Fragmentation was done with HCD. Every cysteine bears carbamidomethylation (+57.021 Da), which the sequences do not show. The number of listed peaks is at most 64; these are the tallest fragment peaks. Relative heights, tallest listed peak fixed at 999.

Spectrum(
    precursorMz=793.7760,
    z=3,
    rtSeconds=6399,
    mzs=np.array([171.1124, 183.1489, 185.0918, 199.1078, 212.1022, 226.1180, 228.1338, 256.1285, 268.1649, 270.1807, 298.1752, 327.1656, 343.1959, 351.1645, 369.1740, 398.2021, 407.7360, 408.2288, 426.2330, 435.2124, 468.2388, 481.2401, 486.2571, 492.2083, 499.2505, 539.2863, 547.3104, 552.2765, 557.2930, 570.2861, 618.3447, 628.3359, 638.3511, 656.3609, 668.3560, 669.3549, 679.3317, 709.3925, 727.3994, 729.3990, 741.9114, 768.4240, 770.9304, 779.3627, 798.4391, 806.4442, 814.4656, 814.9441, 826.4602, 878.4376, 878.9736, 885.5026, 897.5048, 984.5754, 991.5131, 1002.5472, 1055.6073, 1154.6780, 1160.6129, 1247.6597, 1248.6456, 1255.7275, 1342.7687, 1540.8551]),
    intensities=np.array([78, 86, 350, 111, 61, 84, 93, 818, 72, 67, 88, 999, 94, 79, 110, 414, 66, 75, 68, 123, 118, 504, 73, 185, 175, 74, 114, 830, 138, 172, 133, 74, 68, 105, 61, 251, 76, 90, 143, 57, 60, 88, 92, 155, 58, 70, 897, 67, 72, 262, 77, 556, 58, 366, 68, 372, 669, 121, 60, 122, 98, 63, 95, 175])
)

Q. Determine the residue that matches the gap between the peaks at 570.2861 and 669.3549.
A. The gap is 99.0688, which matches valine (V), residue mass 99.0684.

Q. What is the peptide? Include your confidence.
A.
- (ac)-AAAAATAVVAPTSTVAVAPVASALEK: high

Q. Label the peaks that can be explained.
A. 327.17 (b4) | 814.47 (y8) | 552.28 (b7-H2O) | 256.13 (b3) | 1055.61 (y11) | 885.50 (y9) | 481.24 (b6-H2O) | 398.20 (b5) | 984.58 (y10) | 185.09 (b2) | 669.35 (b8) | 1540.86 (y16) | 499.25 (b6) | 570.29 (b7) | 557.29 (internal-PTSTVA) | 618.34 (y6) | 1154.68 (y12) | 547.31 (y5) | 199.11 (internal-PT) | 343.20 (internal-ATAV) | 228.13 (a3) | 770.93 (y16^2+) | 768.42 (b9) | 171.11 (internal-AV) | 486.26 (internal-PTSTV) | 268.16 (internal-VAP) | 806.44 (y17^2+) | 426.23 (internal-PVASA) | 270.18 (internal-AVV) | 407.74 (y8^2+) | 1255.73 (y13)

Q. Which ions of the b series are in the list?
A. b2, b3, b4, b5, b6, b7, b8 and b9.

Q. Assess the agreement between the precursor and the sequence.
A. m/z calculated: 793.7758. Resulting error: +0.2 ppm.